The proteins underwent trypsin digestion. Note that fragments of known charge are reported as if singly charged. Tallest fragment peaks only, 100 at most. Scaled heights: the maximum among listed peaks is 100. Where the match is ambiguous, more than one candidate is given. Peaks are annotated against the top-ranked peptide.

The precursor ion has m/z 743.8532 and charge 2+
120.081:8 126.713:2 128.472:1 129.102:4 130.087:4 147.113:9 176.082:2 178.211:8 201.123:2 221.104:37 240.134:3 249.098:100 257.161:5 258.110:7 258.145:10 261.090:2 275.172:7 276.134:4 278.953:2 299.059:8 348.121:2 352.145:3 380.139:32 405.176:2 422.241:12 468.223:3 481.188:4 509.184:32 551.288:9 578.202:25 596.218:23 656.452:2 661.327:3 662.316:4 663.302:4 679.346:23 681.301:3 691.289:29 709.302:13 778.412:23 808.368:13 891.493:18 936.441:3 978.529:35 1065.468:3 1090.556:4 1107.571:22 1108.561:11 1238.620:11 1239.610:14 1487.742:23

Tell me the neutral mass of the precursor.
From (m/z − 1.00728) × 2 we get 1485.692 Da.

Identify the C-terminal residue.
Lysine, symbol K.

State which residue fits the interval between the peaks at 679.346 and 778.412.
A residue mass of 99.068, that of valine (V), matches the observed gap of 99.066.

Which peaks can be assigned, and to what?
- 120.08: immonium F
- 129.10: y1-H2O
- 130.09: y1-NH3
- 147.11: y1
- 201.12: internal SL
- 221.10: a2
- 249.10: b2
- 257.16: y2-H2O
- 258.11: internal QE
- 258.15: y2-NH3
- 261.09: internal ME
- 275.17: y2
- 276.13: internal FQ
- 348.12: internal MES
- 352.15: a3
- 380.14: b3
- 405.18: internal QEF
- 422.24: y3
- 481.19: a4
- 509.18: b4
- 551.29: y4
- 578.20: b5-H2O
- 596.22: b5
- 661.33: y5-H2O
- 662.32: y5-NH3
- 679.35: y5
- 681.30: a6
- 691.29: b6-H2O
- 709.30: b6
- 778.41: y6
- 808.37: b7
- 891.49: y7
- 936.44: b8
- 978.53: y8
- 1065.47: b9
- 1090.56: y9-NH3
- 1107.57: y9
- 1238.62: y10

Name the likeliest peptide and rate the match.
  [Gln->pyro-Glu]-QHMESLVQEFQK (prob. 0.99)

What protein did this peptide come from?
Pericentriolar material 1 protein isoform X1 (LOC118263569, A0A9R0EFY6, Spodoptera frugiperda), residues 690 to 701; it is shared, with other genes numbering 2.

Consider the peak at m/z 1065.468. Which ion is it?
Peak at m/z 1065.468, assigned b9: the first 9 residues (QHMESLVQE), charge 1+.

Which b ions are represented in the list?
b2, b3, b4, b5, b6, b7, b8 and b9.

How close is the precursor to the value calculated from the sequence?
We calculate m/z 743.8534, so the error is -0.2 ppm.